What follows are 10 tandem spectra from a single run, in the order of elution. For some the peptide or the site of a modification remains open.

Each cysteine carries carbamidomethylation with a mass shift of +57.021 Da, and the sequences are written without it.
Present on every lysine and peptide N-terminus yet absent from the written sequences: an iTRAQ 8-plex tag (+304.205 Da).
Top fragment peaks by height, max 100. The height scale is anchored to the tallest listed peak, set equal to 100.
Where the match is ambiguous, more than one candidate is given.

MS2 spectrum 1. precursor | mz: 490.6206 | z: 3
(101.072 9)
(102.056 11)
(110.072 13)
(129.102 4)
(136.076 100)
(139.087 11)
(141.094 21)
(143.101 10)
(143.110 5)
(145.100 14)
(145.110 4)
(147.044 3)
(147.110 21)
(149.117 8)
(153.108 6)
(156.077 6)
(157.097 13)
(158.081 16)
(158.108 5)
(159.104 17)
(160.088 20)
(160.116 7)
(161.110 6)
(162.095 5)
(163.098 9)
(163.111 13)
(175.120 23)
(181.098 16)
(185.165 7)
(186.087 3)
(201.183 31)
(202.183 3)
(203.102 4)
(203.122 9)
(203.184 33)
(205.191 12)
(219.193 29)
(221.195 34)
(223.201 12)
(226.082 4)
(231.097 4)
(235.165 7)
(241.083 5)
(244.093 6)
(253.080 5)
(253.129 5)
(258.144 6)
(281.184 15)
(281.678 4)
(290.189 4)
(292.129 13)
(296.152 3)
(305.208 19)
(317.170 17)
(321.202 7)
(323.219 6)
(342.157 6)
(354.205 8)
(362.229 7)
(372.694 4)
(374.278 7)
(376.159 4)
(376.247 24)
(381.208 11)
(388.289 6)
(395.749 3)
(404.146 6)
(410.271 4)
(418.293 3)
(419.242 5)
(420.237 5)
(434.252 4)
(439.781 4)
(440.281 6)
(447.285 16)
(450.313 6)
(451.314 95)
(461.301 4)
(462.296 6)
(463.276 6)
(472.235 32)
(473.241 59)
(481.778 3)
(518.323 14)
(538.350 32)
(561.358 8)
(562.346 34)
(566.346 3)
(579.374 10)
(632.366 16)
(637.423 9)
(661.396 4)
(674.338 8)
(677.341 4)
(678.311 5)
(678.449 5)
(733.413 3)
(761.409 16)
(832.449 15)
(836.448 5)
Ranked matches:
* AAANEAVSK as its M+1 isotope, probability 99%
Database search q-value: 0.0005
Order not fixed by the main ion series: none
What each peak is: 102.06 = imm. E | 376.25 = b1 | 447.29 = b2 | 451.31 = y1 | 518.32 = b3 | 538.35 = y2 | 632.37 = b4 | 637.42 = y3 | 733.41 = a5 | 761.41 = b5 | 832.45 = b6

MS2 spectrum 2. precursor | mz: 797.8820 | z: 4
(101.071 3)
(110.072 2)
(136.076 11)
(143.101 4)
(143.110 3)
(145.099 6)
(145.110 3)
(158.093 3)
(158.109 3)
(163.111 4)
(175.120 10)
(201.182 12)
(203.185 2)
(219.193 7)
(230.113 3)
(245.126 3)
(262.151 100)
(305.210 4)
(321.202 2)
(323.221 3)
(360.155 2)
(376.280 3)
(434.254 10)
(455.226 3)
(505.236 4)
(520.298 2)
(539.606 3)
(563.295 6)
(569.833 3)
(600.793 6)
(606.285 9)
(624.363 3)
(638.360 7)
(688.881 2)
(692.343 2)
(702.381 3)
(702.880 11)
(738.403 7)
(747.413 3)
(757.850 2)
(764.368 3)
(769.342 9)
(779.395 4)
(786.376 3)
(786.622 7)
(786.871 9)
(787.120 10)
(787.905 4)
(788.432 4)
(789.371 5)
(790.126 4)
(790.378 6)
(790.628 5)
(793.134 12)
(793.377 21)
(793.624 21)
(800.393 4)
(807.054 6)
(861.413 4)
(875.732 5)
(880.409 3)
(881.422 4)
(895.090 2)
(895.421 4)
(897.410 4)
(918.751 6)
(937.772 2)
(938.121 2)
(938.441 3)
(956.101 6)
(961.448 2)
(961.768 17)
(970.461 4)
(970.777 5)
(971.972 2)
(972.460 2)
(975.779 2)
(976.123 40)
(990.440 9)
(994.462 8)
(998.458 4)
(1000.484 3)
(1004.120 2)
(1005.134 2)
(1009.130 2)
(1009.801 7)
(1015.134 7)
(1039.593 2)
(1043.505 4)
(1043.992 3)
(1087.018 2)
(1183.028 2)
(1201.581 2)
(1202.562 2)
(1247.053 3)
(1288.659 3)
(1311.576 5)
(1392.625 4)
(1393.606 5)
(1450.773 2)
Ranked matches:
* EESSSGYRPYRPTSGGSSTQYTQDSR as its M+1 isotope, probability 99%
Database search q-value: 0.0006
Order not fixed by the main ion series: S3-G6, Y7-R8, P9-R11, P12-S18
What each peak is: 101.07 = imm. Q | 136.08 = imm. Y | 158.09 = y1-NH3 | 175.12 = y1 | 230.11 = internal TQ | 245.13 = y2-NH3 | 262.15 = y2 | 360.16 = y3-NH3 | 434.25 = b1 | 505.24 = y4 | 539.61 = b11+++ | 563.30 = b2 | 600.79 = b8++ | 606.29 = y5 | 764.37 = b19+++ | 769.34 = y6 | 793.13 = precursor-H2O++++ | 793.38 = precursor-NH3++++ | 793.62 = precursor-NH3++++ M+1 | 800.39 = b11-NH3++ | 807.05 = b20+++ | 861.41 = b21+++ | 875.73 = y24+++ | 881.42 = b6 | 895.09 = b22+++ | 895.42 = b22+++ M+1 | 897.41 = y7 | 918.75 = y25+++ | 937.77 = b23+++ | 976.12 = b24+++ | 994.46 = y18++ | 998.46 = y8 | 1005.13 = b25+++ | 1043.51 = b17-NH3++ | 1087.02 = b18-NH3++ | 1201.58 = b20-NH3++

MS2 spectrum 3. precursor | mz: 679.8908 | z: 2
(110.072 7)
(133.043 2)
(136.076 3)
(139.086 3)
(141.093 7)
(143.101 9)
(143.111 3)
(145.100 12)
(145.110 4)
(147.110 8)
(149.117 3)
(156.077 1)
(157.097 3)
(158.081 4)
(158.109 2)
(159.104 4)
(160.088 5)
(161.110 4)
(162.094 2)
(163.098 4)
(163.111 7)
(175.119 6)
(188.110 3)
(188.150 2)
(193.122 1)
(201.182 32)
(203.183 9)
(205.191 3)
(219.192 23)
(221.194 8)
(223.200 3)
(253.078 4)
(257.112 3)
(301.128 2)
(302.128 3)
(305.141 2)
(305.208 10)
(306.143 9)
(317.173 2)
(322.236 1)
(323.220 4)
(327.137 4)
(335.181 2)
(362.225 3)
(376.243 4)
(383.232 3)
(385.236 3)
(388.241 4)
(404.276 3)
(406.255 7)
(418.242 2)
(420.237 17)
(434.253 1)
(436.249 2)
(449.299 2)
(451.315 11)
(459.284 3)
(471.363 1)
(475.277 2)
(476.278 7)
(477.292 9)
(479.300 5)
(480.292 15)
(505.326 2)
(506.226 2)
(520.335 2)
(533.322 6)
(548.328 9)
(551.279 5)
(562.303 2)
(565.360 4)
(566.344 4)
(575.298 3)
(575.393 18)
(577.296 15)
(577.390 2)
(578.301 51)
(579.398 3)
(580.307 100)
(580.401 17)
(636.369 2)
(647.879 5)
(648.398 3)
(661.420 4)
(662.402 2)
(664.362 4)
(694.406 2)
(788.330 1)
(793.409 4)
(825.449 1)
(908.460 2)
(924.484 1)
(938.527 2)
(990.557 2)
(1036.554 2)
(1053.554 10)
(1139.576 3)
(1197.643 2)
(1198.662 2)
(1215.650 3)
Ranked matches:
* DLMEGGK as its M+1 isotope, probability 65%
What each peak is: 420.24 = b1 | 451.32 = y1 | 505.33 = a2 | 533.32 = b2 | 548.33 = y3-NH3 | 565.36 = y3 | 636.37 = a3 | 664.36 = b3 | 694.41 = y4 | 793.41 = b4 | 825.45 = y5 | 938.53 = y6

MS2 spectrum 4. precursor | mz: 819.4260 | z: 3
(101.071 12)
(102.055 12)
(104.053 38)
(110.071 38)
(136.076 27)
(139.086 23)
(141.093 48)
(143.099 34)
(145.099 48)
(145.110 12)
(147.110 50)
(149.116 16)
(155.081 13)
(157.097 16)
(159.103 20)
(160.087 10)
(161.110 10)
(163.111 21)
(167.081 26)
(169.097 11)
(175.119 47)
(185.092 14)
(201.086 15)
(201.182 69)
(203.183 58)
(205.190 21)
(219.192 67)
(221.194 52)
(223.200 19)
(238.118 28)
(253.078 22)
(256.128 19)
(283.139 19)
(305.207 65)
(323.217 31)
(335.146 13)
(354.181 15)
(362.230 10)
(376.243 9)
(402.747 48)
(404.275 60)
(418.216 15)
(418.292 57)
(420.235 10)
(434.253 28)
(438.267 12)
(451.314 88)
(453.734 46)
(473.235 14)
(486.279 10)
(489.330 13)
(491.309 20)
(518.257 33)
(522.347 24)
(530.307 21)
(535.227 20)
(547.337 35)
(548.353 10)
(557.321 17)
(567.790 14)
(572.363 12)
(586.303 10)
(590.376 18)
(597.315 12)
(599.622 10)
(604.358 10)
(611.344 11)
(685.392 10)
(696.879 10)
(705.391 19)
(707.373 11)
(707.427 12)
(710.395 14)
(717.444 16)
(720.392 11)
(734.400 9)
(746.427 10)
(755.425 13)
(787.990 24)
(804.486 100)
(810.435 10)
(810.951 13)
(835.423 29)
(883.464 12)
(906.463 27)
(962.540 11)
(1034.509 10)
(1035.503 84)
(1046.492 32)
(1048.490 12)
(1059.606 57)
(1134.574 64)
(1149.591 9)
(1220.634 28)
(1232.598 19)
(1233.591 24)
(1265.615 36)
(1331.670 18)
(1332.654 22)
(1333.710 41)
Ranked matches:
* EICQAEVMMPSAPGQAK as its M+1 isotope, probability 99%
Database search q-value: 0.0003
Order not fixed by the main ion series: P10-S11, G14-A16
What each peak is: 101.07 = imm. Q | 102.06 = imm. E | 104.05 = imm. M | 238.12 = internal PSA-H2O | 256.13 = internal PSA | 283.14 = internal PGQ | 402.75 = y5++ | 434.25 = b1 | 438.27 = y6++ | 451.31 = y1 | 530.31 = y8++ | 547.34 = b2 | 707.37 = b3 | 707.43 = y4 | 804.49 = y5 | 835.42 = b4 | 906.46 = b5 | 1035.50 = b6 | 1059.61 = y8 | 1134.57 = b7 | 1265.62 = b8

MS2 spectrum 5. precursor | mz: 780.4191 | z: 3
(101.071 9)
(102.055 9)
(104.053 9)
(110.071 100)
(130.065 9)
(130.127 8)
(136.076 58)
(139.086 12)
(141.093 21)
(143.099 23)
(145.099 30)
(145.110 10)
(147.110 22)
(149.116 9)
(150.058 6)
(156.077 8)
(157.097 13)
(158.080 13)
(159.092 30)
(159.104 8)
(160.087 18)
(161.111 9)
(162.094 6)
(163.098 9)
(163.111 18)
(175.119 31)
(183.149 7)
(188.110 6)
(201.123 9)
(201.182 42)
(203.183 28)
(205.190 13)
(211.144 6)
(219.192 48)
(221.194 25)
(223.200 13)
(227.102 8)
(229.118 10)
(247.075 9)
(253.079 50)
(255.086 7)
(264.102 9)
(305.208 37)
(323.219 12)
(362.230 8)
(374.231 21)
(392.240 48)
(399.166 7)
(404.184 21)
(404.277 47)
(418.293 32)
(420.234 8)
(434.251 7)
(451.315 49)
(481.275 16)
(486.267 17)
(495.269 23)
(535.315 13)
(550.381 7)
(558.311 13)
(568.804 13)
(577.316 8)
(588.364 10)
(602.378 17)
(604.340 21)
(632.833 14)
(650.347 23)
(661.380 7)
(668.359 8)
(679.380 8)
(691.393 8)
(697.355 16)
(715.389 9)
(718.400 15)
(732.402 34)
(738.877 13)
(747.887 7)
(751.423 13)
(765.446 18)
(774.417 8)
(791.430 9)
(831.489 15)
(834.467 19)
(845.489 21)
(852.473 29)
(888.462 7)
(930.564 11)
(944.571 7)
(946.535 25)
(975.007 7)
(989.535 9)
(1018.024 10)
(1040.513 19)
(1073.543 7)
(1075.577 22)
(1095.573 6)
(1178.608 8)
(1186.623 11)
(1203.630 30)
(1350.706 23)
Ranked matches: unassigned

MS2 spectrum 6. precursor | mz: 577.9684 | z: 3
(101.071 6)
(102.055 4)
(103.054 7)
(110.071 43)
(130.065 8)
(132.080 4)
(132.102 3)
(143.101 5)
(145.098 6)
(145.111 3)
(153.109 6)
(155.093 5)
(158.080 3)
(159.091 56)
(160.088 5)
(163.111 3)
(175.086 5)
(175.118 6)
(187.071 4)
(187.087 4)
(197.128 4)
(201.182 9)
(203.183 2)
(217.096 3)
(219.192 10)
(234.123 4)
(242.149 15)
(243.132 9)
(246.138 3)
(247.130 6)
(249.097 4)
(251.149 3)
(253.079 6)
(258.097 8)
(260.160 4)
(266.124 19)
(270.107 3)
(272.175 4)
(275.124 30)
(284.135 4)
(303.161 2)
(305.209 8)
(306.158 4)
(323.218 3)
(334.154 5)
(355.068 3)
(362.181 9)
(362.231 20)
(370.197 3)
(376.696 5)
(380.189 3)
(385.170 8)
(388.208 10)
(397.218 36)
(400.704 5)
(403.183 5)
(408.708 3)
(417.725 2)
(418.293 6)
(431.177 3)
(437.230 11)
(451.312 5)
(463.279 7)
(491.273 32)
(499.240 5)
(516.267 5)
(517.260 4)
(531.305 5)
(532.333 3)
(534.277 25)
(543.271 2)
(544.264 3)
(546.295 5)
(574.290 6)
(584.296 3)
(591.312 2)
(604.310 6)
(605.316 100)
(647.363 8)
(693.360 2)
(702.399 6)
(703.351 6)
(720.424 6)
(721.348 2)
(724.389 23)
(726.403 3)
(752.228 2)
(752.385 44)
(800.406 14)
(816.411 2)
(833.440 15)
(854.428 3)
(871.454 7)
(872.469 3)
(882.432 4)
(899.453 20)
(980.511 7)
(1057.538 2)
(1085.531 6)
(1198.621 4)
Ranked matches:
* GENFFWIHHQL, probability 99%
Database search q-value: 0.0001
Specificity: one end was not made by the enzyme
Order not fixed by the main ion series: none
What each peak is: 101.07 = imm. Q | 102.06 = imm. E | 110.07 = imm. H | 132.10 = y1 | 159.09 = imm. W | 242.15 = y2-H2O | 243.13 = y2-NH3 | 247.13 = internal HH-CO | 251.15 = internal IH | 260.16 = y2 | 266.12 = internal HQ | 275.12 = internal HH | 305.21 = intact tag | 306.16 = internal FW-CO | 334.15 = internal FW | 362.23 = b1 | 380.19 = y3-NH3 | 388.21 = internal IHH | 397.22 = y3 | 403.18 = internal HHQ | 408.71 = y6-NH3++ | 437.23 = internal WIH | 463.28 = a2 | 491.27 = b2 | 516.27 = y4-H2O | 534.28 = y4 | 574.29 = internal WIHH | 584.30 = internal FWIH | 605.32 = b3 | 647.36 = y5 | 724.39 = a4 | 752.39 = b4 | 816.41 = y6-NH3 | 833.44 = y6 | 871.45 = a5 | 882.43 = b5-NH3 | 899.45 = b5 | 980.51 = y7 | 1057.54 = a6 | 1085.53 = b6 | 1198.62 = b7

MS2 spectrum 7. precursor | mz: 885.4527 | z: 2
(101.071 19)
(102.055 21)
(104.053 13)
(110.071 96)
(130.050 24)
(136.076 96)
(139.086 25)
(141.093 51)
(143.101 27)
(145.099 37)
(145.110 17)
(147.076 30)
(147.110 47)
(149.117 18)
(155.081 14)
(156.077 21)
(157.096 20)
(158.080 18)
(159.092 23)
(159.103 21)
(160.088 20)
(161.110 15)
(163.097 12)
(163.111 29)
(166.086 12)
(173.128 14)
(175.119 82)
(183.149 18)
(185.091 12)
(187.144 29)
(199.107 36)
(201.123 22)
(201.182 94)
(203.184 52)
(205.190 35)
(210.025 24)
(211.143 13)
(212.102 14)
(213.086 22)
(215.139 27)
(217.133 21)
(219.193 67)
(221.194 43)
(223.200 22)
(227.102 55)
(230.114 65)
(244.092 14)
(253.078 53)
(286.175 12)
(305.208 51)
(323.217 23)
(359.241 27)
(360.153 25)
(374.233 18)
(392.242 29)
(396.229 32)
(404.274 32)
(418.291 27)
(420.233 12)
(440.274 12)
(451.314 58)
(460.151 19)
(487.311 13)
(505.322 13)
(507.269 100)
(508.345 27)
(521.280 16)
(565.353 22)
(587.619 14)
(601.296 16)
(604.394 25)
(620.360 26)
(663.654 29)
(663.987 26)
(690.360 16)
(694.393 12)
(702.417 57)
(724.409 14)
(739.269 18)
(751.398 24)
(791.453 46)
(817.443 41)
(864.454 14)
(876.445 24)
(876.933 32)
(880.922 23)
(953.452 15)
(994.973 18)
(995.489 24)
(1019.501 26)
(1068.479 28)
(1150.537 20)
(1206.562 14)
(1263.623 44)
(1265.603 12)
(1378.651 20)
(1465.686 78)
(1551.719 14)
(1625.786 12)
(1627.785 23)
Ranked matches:
* SDLMSDDITEALR, probability 99%
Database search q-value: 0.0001
Specificity: one end was not made by the enzyme
Order not fixed by the main ion series: S5-D6, I8-E10, A11-L12
What each peak is: 102.06 = imm. E | 104.05 = imm. M | 175.12 = y1 | 359.24 = y3 | 392.24 = b1 | 507.27 = b2 | 620.36 = b3 | 702.42 = y6 | 751.40 = b4 | 817.44 = y7 | 876.45 = precursor-H2O++ | 876.93 = precursor-NH3++ | 953.45 = b6 | 1019.50 = y9 | 1068.48 = b7 | 1150.54 = y10 | 1263.62 = y11 | 1378.65 = y12

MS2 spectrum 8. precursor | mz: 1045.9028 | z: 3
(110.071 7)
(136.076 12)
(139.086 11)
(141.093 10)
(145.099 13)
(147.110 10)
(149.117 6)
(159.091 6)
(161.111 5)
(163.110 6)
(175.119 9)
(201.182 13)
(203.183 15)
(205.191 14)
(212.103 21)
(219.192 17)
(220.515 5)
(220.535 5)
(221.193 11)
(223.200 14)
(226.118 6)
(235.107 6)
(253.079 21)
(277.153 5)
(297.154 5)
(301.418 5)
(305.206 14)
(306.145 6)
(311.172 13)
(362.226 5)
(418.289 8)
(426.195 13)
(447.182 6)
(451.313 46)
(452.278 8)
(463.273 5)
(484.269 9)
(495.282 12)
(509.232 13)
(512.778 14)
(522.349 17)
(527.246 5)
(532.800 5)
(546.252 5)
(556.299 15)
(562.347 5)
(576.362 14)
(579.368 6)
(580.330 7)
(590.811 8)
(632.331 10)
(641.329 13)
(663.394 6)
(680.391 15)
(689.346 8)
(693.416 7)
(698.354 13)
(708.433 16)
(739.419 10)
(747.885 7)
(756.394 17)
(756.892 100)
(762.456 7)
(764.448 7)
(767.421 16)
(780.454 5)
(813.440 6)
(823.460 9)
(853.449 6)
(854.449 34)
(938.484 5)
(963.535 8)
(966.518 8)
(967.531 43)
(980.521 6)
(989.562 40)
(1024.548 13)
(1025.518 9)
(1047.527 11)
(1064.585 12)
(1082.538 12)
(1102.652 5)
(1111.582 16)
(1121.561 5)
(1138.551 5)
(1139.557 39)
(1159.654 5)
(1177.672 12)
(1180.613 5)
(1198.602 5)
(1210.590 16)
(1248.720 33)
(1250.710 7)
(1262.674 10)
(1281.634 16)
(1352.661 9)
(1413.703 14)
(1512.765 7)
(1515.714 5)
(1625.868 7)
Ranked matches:
* FLDSPVTLAPNVDTVCLPQANQK, probability 99%
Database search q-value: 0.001
Specificity: one end was not made by the enzyme
Order not fixed by the main ion series: L2-D3, P5-V6, P10-V15, P18-Q19
What each peak is: 297.15 = internal PQA | 426.20 = internal PNVD | 451.31 = y1 | 452.28 = b1 | 495.28 = y6++ | 527.25 = internal PNVDT | 562.35 = y2-NH3 | 579.37 = y2 | 680.39 = b3 | 693.42 = y3 | 739.42 = a4 | 764.45 = y4 | 767.42 = b4 | 963.54 = b6 | 989.56 = y6 | 1064.59 = b7 | 1102.65 = y7 | 1159.65 = b8-H2O | 1177.67 = b8 | 1248.72 = b9 | 1262.67 = y8

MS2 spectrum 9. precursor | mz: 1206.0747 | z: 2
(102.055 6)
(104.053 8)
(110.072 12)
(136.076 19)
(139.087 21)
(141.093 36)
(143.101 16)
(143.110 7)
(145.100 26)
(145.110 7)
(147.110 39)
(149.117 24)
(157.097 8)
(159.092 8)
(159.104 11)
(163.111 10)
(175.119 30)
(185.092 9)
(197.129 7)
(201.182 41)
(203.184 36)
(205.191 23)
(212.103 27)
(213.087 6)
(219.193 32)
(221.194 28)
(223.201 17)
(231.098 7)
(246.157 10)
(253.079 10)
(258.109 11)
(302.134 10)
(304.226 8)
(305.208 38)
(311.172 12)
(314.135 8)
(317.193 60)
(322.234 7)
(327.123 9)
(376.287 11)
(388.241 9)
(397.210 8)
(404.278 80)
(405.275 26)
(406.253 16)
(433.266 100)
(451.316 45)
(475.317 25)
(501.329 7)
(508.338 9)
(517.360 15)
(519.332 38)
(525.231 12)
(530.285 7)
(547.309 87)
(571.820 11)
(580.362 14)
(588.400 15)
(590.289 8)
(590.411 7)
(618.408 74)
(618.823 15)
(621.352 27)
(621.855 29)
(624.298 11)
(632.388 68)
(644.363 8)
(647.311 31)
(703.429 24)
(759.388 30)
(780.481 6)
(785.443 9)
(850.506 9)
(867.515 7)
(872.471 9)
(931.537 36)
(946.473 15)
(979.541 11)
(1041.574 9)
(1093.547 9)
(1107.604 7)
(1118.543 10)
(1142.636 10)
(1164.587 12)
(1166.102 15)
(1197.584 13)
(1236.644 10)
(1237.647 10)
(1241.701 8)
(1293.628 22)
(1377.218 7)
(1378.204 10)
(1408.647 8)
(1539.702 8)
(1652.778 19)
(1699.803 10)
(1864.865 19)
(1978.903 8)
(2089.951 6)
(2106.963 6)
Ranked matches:
* QNPDLMDEAFWIGGTDAAR, probability 99%
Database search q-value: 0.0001
Specificity: one end was not made by the enzyme
Order not fixed by the main ion series: W11-I12, G14-D16
What each peak is: 102.06 = imm. E | 104.05 = imm. M | 159.09 = imm. W | 175.12 = y1 | 246.16 = y2 | 258.11 = internal DAA | 317.19 = y3 | 405.28 = a1 | 433.27 = b1 | 530.29 = b2-NH3 | 547.31 = b2 | 590.29 = y6 | 644.36 = b3 | 647.31 = y7 | 759.39 = b4 | 872.47 = b5 | 946.47 = y9 | 1093.55 = y10 | 1118.54 = b7 | 1164.59 = y11 | 1197.58 = precursor-NH3++ | 1293.63 = y12 | 1408.65 = y13 | 1539.70 = y14 | 1652.78 = y15 | 1864.87 = y17 | 1978.90 = y18

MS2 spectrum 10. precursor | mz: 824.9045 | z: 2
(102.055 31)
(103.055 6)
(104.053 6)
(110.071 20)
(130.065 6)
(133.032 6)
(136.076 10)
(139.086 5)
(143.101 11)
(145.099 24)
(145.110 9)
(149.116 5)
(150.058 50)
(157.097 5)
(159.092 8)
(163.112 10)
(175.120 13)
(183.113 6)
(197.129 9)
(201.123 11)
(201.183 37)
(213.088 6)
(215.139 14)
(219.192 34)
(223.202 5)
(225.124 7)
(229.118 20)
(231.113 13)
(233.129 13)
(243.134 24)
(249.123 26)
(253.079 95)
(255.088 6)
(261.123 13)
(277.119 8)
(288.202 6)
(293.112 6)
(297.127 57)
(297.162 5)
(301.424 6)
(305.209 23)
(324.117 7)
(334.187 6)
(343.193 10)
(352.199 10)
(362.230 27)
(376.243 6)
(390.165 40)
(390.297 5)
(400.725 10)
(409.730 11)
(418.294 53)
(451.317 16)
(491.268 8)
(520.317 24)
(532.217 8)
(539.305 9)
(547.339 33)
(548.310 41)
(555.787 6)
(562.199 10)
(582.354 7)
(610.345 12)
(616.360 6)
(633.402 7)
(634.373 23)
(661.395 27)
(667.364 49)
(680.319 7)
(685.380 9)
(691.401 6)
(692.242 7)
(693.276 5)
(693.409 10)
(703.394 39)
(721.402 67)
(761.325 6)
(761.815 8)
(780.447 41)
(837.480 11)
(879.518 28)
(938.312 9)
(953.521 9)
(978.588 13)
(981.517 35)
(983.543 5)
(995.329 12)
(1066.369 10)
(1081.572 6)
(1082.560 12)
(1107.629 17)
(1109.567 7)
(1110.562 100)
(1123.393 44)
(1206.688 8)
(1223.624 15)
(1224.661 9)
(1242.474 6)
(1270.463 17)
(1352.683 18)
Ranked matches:
* IESSPYEIEFM, probability 99%
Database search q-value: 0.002
Specificity: one end was not made by the enzyme
Order not fixed by the main ion series: P5-Y6, I8-E9
What each peak is: 102.06 = imm. E | 104.05 = imm. M | 136.08 = imm. Y | 150.06 = y1 | 297.13 = y2 | 390.17 = internal PYE | 390.30 = a1 | 418.29 = b1 | 547.34 = b2 | 616.36 = b3-H2O | 634.37 = b3 | 693.41 = a4 | 703.39 = b4-H2O | 721.40 = b4 | 953.52 = a6 | 981.52 = b6 | 1082.56 = a7 | 1110.56 = b7 | 1352.68 = b9

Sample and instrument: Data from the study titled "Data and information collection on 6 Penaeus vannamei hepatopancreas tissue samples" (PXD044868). Sample species: Penaeus vannamei. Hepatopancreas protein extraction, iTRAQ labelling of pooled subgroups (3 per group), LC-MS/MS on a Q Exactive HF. Recorded for this sample: material: hepatopancreas; treatment: white spot syndrome virus infection; time: 12 h post infection. Protease for the digest: trypsin. Measured on Q Exactive HF.